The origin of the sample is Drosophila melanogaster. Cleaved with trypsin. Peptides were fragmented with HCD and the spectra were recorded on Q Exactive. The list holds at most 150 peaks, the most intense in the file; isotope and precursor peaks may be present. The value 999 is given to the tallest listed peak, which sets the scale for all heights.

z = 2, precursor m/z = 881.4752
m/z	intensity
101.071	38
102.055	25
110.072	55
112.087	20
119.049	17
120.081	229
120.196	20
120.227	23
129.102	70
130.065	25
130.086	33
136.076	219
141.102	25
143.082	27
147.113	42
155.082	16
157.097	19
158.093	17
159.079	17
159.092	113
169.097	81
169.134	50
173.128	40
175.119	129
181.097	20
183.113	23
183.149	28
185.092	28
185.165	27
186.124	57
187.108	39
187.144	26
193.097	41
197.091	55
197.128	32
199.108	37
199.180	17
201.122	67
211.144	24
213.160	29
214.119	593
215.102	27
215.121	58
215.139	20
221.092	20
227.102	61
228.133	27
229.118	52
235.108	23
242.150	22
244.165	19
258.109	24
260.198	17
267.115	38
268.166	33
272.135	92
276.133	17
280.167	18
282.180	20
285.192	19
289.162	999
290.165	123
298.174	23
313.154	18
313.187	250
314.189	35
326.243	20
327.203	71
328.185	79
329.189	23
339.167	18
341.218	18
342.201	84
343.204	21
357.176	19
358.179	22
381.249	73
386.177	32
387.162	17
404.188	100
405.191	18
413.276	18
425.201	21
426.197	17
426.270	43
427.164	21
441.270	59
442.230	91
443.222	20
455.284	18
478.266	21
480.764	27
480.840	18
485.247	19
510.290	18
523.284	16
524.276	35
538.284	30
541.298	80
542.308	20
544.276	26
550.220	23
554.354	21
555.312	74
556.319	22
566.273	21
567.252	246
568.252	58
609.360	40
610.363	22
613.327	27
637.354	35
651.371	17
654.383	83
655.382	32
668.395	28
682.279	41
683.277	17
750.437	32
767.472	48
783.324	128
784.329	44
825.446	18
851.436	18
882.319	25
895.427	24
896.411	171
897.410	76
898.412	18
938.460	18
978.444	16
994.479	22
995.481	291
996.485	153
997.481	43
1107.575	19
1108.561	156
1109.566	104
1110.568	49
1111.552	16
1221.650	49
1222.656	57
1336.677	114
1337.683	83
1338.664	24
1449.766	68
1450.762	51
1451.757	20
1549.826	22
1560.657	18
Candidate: VNVLDLIVLTDYN(+0.98)NR - 0.98
Mass error: +2.8 ppm; Matched intensity: 70%; Backbone bonds with an ion: 13 of 14; From protein: Protein piwi (piwi, Q9VKM1); Residues: 284-298; Taxon: Drosophila melanogaster; Neutral mass: 1760.936 Da
Interpreted peaks: y1 (175.119) | y2 (289.162) | y3 (404.188) | y4 (567.252) | y5 (682.279) | y6 (783.324) | y7 (896.411) | y8 (995.481) | y9 (1108.561) | y10 (1221.650) | y11 (1336.677) | y12 (1449.766) | b2 (214.119) | b3 (313.187) | b4 (426.270) | b5 (541.298) | b6 (654.383) | b7 (767.472) | y1-NH3 (158.093) | y2-NH3 (272.135) | y3-H2O (386.177) | y3-NH3 (387.162) | y8-NH3 (978.444) | b2-NH3 (197.091) | b5-H2O (523.284) | b5-NH3 (524.276) | b6-NH3 (637.354) | b7-NH3 (750.437) | a2 (186.124) | a3 (285.192) | VL-CO internal (185.165) | LT-CO internal (187.144) | LT-H2O internal (197.128) | LD-CO internal (201.122) | VL internal (213.160) | LT internal (215.139) | LD internal (229.118) | LIV internal (326.243) | NVL internal (327.203) | VLD internal (328.185) | LDL internal (342.201) | VLDL internal (441.270) | NVLD internal (442.230) | LDLI internal (455.284) | immonium R-NH3 (112.087) | immonium Y (136.076) | b2 isotope (215.121) | y2 isotope (290.165) | b3 isotope (314.189) | VLD internal isotope (329.189) | LDL internal isotope (343.204) | y3 isotope (405.191) | y4 isotope (568.252) | b6 isotope (655.382) | y5 isotope (683.277) | y6 isotope (784.329) | y7 isotope (897.410) | y7 2nd isotope (898.412) | y8 isotope (996.485) | y8 2nd isotope (997.481) | y9 isotope (1109.566) | y9 2nd isotope (1110.568) | y10 isotope (1222.656) | y11 isotope (1337.683) | y12 isotope (1450.762) | y12 2nd isotope (1451.757)